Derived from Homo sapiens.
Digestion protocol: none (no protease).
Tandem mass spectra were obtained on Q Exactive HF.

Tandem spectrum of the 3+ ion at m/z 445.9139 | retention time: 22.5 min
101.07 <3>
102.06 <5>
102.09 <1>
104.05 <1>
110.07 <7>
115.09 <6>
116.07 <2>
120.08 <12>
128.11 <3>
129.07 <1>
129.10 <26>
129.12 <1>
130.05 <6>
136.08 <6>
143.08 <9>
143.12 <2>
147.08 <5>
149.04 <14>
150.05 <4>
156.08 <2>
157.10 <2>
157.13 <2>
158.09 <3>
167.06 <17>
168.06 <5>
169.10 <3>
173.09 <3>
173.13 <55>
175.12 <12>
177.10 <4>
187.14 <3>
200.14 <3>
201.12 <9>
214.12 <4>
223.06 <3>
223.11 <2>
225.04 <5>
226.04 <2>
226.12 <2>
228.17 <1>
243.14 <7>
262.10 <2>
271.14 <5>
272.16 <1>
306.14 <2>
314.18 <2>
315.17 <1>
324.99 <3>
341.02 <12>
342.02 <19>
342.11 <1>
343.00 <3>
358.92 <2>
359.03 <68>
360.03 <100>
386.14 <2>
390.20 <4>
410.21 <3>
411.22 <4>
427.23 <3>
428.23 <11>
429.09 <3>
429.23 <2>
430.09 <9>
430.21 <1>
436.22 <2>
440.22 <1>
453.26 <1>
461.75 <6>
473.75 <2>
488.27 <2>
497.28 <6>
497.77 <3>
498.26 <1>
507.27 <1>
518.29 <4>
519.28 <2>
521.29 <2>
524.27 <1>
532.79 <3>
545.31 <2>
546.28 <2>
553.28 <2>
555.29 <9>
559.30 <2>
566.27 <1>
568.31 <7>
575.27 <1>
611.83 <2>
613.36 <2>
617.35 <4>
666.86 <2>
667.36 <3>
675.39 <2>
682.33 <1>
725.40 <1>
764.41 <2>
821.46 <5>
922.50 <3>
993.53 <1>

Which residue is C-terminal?
That is glutamine (Q).

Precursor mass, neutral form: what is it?
Neutral mass = 3 × (m/z − 1.00728) = 1334.720 Da.

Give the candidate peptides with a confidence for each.
SIAAATGFVKKDQ, secure

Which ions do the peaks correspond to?
147.08 = y1+ | 262.10 = y2+ | 390.20 = y3+ | 518.29 = y4+ | 617.35 = y5+ | 821.46 = y7+ | 922.50 = y8+ | 461.75 = y8++ | 993.53 = y9+ | 497.28 = y9++ | 532.79 = y10++ | 568.31 = y11++ | 201.12 = b2+ | 272.16 = b3+ | 129.07 = y1-H2O+ | 130.05 = y1-NH3+ | 488.27 = y9-H2O++ | 524.27 = y10-NH3++ | 559.30 = y11-H2O++ | 173.13 = a2+ | 214.12 = int(AAA) | 306.14 = int(TGF) | 101.07 = imm(Q) | 120.08 = imm(F)